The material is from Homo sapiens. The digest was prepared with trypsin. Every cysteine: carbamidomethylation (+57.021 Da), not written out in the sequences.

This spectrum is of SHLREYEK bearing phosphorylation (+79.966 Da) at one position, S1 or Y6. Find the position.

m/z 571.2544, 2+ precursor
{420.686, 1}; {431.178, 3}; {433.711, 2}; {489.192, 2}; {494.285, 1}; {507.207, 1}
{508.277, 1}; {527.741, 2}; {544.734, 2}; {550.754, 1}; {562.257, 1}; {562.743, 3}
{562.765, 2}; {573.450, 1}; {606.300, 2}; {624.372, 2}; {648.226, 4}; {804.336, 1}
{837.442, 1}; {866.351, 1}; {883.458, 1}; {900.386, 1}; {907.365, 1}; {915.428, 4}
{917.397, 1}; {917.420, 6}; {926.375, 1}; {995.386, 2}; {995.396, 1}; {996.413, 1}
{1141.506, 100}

Evidence: y7++ at 527.741, y4 at 648.226 and y6 at 917.420. Fits Y6. Does not fit S1. The site turns out to be Y6: SHLREY(+79.97)EK.

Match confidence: 99%
Fragment annotation: 1141.506 (prec), 917.420 (y6), 648.226 (y4), 562.743 (prec-NH3++), 489.192 (b7-H2O++), 527.741 (y7++), 606.300 (b5-NH3), 562.257 (prec-H2O++), 804.336 (y5), 866.351 (b6), 995.396 (b7), 900.386 (y6-NH3), 494.285 (b4)